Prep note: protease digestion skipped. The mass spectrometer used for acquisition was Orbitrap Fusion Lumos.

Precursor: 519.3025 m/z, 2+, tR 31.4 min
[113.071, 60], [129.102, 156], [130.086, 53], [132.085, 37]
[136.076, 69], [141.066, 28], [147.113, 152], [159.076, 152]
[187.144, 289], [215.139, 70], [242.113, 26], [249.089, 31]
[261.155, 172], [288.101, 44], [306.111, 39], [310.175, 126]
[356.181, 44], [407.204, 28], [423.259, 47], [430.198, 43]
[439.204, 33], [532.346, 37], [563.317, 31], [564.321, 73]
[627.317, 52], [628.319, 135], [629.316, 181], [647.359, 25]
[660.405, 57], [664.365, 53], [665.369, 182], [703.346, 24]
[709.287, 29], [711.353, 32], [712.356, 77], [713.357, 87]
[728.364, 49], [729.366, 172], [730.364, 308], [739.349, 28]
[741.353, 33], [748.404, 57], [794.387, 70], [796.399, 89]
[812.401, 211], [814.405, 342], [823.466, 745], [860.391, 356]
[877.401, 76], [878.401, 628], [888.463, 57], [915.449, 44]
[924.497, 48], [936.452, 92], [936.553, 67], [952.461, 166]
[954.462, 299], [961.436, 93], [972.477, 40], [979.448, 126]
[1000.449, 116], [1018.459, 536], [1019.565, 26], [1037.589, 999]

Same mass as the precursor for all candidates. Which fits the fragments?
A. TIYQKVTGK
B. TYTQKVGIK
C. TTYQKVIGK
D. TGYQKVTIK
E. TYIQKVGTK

The answer is A. In terms of matched b and y ions, the counts are 6 for A, 2 for B, 2 for C, 3 for D and 4 for E.

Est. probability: 0.99
Ions assigned: y_7 823.47, a_2 187.14, y_1-H2O 129.10, y_1 147.11, b_2 215.14, Y immonium 136.08, y_8 936.55, y_6 660.41, y_1-NH3 130.09, y_5 532.35